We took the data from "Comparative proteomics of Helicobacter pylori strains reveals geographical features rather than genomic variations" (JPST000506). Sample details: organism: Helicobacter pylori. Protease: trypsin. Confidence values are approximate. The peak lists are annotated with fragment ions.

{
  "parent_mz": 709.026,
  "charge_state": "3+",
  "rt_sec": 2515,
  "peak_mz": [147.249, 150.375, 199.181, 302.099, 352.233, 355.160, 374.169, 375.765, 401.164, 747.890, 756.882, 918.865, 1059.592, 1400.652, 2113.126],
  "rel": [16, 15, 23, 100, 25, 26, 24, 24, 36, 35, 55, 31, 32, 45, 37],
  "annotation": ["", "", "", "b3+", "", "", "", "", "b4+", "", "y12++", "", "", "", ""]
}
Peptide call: GDEVVIIAYNHLQYSFEK
Estimated confidence: tentative